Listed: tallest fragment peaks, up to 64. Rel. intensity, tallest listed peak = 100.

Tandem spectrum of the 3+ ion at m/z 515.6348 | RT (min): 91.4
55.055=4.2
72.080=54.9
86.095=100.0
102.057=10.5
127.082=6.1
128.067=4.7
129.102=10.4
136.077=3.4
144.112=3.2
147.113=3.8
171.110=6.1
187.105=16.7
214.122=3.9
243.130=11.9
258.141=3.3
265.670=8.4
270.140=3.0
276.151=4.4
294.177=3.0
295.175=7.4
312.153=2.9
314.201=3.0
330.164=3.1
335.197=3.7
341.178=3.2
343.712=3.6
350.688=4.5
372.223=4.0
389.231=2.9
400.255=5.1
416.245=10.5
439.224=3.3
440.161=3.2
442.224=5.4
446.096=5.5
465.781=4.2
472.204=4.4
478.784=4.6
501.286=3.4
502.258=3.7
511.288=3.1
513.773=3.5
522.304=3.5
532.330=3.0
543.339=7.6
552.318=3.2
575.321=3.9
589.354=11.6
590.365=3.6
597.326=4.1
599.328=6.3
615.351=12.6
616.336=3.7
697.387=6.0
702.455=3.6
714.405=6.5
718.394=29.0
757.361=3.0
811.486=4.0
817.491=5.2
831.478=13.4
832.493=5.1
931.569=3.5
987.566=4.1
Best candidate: VSSK[Carbamyl]IGVIESLLEK
Certainty: 80%
Observed mass: 1543.883 Da
Explained peaks: 72.080 is imm. V, 86.095 is imm. L/I, 129.102 is y_1-H2O, 147.113 is y_1, 171.110 is internal IG, 187.105 is b_2, 214.122 is b_4-H2O++, 258.141 is y_2-H2O, 276.151 is y_2, 312.153 is internal IES-H2O, 330.164 is internal IES, 372.223 is internal SK[Carbamyl]I, 416.245 is y_7++, 465.781 is y_8++, 478.784 is b_9++, 513.773 is b_10-NH3++, 589.354 is y_5, 597.326 is b_6-H2O, 615.351 is b_6, 697.387 is b_7-NH3, 714.405 is b_7, 718.394 is y_6, 831.478 is y_7, 987.566 is y_9

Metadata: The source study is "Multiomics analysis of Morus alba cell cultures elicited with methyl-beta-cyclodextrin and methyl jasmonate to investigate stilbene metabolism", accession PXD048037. Sample from Morus alba. Experimental condition: material: suspension culture cells; extract: total protein, phenol extraction, tryptic digest. Protein cleavage by trypsin. Data were collected with CID fragmentation on 6550 iFunnel Q-TOF LC/MS.